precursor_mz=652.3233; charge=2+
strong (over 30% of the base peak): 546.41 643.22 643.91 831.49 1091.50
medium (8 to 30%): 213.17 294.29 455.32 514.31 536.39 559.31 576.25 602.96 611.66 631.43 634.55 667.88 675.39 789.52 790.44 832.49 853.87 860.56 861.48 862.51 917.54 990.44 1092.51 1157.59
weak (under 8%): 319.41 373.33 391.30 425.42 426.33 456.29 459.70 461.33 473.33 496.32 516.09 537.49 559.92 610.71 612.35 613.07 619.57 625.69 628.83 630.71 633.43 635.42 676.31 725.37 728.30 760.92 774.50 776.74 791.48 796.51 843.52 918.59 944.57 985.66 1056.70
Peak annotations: [(643.22, "precursor-H2O++"), (1091.50, "y10"), (546.41, "y10++"), (790.44, "y7"), (1092.51, "y10 isotope"), (602.96, "y11++"), (861.48, "y8"), (576.25, "y5"), (675.39, "y6"), (990.44, "y9"), (559.31, "y5-NH3"), (1157.59, "b11"), (213.17, "b2"), (514.31, "b5"), (862.51, "y8 isotope"), (728.30, "b7"), (612.35, "b6-NH3"), (791.48, "y7 isotope"), (461.33, "y4"), (496.32, "b5-H2O"), (676.31, "y6 isotope"), (843.52, "b8")]
Likeliest peptide: VITEADVDNAEK, secure, 99%
Modifications: none
Chemical formula: C54H90N14O23
Monoisotopic mass: 1302.6303 Da
Bonds covered: 9 of 11
Precursor neutral mass: 1302.632 Da

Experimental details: The study covers Bathymodiolus thermophilus and Bathymodiolus azoricus. The sample: material: gill tissue. The sample was digested using trypsin. MS2 resolution: low (0.5 m/z tolerance).